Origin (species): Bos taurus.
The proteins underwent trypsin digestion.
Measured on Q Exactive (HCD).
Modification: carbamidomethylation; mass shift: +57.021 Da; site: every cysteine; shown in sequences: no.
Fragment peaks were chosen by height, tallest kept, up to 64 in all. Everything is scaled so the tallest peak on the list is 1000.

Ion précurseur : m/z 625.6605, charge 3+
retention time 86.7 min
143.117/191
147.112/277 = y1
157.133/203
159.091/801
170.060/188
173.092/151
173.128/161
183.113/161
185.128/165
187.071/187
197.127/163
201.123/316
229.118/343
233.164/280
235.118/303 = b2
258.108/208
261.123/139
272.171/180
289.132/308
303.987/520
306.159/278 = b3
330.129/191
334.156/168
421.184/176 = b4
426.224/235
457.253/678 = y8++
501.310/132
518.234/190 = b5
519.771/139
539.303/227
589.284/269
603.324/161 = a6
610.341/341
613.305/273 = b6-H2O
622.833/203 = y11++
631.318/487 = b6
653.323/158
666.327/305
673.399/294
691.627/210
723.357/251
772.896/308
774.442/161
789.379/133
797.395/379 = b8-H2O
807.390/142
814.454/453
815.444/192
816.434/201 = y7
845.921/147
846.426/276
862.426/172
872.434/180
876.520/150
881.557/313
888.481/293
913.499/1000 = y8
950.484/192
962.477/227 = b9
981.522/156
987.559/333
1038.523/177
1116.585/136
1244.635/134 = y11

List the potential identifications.
1. HPADPLPSFPGLQLEEK 99%

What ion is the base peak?
That's y8 at m/z 913.499, in other words the last 8 residues (PGLQLEEK), charge 1+.

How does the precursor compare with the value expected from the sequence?
The computed m/z is 625.6597; the error is therefore +1.2 ppm.

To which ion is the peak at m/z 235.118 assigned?
The peak at m/z 235.118 belongs to b2, i.e. the first 2 residues (HP), charge 1+.

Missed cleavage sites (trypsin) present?
No, none.